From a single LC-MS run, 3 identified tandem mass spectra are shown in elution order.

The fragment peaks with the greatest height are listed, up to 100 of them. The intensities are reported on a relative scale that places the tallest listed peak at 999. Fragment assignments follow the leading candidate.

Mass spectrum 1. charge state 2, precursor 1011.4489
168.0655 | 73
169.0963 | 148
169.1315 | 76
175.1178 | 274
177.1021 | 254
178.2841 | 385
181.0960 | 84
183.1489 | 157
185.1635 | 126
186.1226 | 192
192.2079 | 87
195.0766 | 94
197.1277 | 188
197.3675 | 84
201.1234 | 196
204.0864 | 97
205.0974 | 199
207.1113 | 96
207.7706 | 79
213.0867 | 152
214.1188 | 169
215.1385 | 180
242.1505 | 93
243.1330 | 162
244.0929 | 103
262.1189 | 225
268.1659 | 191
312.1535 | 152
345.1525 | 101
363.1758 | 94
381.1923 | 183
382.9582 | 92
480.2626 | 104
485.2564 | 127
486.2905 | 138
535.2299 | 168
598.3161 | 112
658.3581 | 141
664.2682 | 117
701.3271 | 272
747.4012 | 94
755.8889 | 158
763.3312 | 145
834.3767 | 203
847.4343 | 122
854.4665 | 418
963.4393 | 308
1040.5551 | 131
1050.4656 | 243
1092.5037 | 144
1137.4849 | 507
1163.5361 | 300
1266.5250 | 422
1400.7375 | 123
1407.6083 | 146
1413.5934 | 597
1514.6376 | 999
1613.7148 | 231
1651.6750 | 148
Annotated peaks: 175.1178 is y1 +R, 535.2299 is y4 +EAC(cam), 664.2682 is y5 +E, 763.3312 is y6 +V, 834.3767 is y7 +A, 1137.4849 is y10 +SSE, 1266.5250 is y11 +E, 1413.5934 is y12 +F, 1514.6376 is y13 +T, 1613.7148 is y14 +V, 205.0974 is b2 +GF, 262.1189 is b3 +G, 177.1021 is a2, 201.1234 is int VT
First choice: GFGFVTFESSEAVEEAC(cam)R
Est. probability: 99%

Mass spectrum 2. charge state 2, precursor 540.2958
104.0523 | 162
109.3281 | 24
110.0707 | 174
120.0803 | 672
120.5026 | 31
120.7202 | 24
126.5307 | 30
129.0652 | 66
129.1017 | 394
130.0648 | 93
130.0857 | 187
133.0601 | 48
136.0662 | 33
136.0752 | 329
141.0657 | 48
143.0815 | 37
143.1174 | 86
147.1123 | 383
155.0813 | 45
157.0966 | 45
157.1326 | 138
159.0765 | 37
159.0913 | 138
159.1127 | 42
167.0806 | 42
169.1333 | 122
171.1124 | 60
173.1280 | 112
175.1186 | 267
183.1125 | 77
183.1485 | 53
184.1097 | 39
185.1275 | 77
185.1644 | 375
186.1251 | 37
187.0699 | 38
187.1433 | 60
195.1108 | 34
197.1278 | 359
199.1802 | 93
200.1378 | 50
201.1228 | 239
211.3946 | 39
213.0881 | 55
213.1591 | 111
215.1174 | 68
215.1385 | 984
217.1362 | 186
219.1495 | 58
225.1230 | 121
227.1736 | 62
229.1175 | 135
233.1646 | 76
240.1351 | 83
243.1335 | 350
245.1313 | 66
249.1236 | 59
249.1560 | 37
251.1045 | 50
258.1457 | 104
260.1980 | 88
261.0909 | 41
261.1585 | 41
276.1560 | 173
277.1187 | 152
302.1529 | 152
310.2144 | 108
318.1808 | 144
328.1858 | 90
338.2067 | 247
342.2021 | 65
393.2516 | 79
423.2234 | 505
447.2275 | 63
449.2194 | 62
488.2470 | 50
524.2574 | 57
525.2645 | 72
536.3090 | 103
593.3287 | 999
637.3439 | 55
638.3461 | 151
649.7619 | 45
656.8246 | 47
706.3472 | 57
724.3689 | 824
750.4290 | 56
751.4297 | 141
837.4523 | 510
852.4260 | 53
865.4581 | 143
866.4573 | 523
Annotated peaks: 147.1123 is y1 +K, 276.1560 is y2 +E, 423.2234 is y3 +F, 536.3090 is y4 +I, 593.3287 is y5 +G, 724.3689 is y6 +M, 837.4523 is y7 +L, 243.1335 is b2 +EL, 129.1017 is y1-H2O, 130.0857 is y1-NH3, 258.1457 is y2-H2O, 225.1230 is b2-H2O, 338.2067 is b3-H2O, 215.1385 is a2, 143.1174 is int GI-CO, 171.1124 is int GI, 199.1802 is int LL-CO, 217.1362 is int LM-CO, 227.1736 is int LL, 233.1646 is int IF-CO, 245.1313 is int LM, 249.1236 is int FE-CO, 261.1585 is int IF, 277.1187 is int FE, 302.1529 is int LMG, 318.1808 is int GIF, 449.2194 is int MGIF, 104.0523 is imm M, 120.0803 is imm F
First choice: ELLMGIFEK
Est. probability: 99%

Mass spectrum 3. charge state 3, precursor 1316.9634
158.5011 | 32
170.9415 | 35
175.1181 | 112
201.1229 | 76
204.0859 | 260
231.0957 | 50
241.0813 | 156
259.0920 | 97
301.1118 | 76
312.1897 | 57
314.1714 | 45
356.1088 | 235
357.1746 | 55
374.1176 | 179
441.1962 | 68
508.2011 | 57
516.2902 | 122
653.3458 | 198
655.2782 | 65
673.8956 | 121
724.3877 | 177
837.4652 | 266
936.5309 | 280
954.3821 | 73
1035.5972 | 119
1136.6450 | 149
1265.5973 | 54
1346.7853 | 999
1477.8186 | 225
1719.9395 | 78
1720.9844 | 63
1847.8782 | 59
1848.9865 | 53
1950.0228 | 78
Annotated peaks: 175.1181 is y1 +R, 516.2902 is y4 +NLN, 653.3458 is y5 +H, 724.3877 is y6 +A, 837.4652 is y7 +L, 936.5309 is y8 +V, 1035.5972 is y9 +V, 1136.6450 is y10 +T, 1346.7853 is y12 +PL, 673.8956 is y12++, 1477.8186 is y13 +M, 1719.9395 is y15 +EL, 1848.9865 is y16 +E, 1950.0228 is y17 +T, 259.0920 is b2 +EE, 374.1176 is b3 +D, 241.0813 is b2-H2O, 356.1088 is b3-H2O, 954.3821 is b10-H2O, 231.0957 is a2, 201.1229 is int TV, 301.1118 is int GDQ, 312.1897 is int PLT, 357.1746 is int DIGA
First choice: EEDIGAGDQGLMFGYATDETEELMPLTVVLAHNLNR
Est. probability: 90%

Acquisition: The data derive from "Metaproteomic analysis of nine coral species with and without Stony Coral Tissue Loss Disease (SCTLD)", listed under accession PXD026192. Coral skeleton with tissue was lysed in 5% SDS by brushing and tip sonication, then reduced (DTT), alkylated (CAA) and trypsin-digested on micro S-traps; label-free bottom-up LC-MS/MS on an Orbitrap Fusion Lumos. Recorded for this sample: organism: Dichocoenia stokesii; material: coral nubbin (tissue with skeleton). Digestion of the proteins employed trypsin. The instrument in this experiment was Orbitrap Fusion Lumos.